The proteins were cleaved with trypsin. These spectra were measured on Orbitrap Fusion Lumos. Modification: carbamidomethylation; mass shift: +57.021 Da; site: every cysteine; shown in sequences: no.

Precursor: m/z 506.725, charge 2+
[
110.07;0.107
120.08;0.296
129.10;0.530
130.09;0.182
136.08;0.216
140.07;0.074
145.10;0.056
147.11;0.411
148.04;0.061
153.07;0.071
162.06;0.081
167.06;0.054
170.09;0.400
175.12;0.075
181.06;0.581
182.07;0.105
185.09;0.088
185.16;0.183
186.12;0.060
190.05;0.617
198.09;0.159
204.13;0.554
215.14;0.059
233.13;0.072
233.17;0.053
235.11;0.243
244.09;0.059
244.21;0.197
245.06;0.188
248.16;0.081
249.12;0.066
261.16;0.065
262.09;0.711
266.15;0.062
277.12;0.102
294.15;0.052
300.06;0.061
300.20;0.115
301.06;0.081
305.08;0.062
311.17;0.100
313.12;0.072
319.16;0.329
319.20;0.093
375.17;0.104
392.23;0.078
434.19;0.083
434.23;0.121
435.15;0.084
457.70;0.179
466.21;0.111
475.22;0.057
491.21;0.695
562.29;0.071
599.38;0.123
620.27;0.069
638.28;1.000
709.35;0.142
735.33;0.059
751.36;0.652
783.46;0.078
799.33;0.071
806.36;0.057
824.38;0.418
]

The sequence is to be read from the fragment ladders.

Precursor m/z 506.725 at 2+ works out to 1011.435 Da neutral mass.

y-ion ladder, read starting at the C-terminus, from H2O plus a proton (19.018):
y1 147.11: +128.09 = K
y2 204.13: +57.02 = G
y3 319.16: +115.03 = D
y4 434.19: +115.03 = D
y5 491.21: +57.02 = G
y6 638.28: +147.07 = F
y7 751.36: +113.08 = L/I
Beyond the last y ion, up to the whole peptide (MH+): 261.08 = a gap that could be C(+57.02) + T, or M(+15.99) + N

b series (read from the N-terminus; start 1.007, a proton):
b2 262.09: +261.08 = a gap that could be C(+57.02) + T, or M(+15.99) + N
b3 375.17: +113.08 = L/I

Result: <gap 261.08>LFGDDGK, incomplete where a mass is shown. Leu and Ile weigh the same, so both are written L.

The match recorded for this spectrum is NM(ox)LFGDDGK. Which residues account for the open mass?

- NM(ox): calculated 261.078, observed 261.08
The whole peptide comes to 1011.433 Da, against 1011.435 measured.

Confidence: 0.99
Fragment annotation: 120.08 is imm(F); 129.10 is y1-H2O; 130.09 is y1-NH3; 147.11 is y1; 186.12 is y2-H2O; 198.09 is b2-CH4SO; 204.13 is y2; 233.17 is internal LF-CO; 245.06 is b2-NH3; 261.16 is internal LF; 262.09 is b2; 311.17 is b3-CH4SO; 319.16 is y3; 375.17 is b3; 434.19 is y4; 435.15 is internal FGDD; 491.21 is y5; 620.27 is y6-H2O; 638.28 is y6; 751.36 is y7